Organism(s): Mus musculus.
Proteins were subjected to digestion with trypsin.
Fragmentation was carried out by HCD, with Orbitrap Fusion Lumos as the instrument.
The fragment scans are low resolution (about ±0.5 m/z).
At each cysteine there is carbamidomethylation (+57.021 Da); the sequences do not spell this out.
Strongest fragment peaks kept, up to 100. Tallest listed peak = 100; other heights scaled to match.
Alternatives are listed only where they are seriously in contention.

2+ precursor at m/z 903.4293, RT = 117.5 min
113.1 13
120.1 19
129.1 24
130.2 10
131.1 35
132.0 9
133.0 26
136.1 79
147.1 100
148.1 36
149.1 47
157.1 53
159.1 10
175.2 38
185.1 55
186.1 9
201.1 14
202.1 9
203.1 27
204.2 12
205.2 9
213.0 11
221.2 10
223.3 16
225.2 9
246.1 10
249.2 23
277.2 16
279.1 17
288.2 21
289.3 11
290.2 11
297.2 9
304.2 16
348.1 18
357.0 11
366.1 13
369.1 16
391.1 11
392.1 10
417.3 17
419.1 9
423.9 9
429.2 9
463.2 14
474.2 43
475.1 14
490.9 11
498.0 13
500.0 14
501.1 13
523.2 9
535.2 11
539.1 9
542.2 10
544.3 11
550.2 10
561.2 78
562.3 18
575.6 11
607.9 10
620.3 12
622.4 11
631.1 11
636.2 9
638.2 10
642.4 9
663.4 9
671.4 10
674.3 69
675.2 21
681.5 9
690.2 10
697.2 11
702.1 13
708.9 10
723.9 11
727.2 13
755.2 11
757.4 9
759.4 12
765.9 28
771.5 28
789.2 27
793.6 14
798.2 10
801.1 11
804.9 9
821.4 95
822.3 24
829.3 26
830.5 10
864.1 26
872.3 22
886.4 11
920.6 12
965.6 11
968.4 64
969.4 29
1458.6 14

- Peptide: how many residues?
  The peptide is 15 residues long.

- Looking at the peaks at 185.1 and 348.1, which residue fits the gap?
  The gap equals 163.0 and corresponds to tyrosine (Y), which has a residue mass of 163.1.

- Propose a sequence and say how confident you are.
  ALYDSCQFFLSGLER (99%)

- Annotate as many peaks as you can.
  175.2 y1; 304.2 y2; 417.3 y3; 474.2 y4; 561.2 y5; 674.3 y6; 821.4 y7; 968.4 y8; 1458.6 y12; 185.1 b2; 348.1 b3; 463.2 b4; 550.2 b5; 157.1 a2 or y1-H2O; 120.1 F immonium; 136.1 Y immonium; 475.1 y4+i; 562.3 y5+i; 675.2 y6+i; 822.3 y7+i; 969.4 y8+i

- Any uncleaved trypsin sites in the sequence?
  There are none.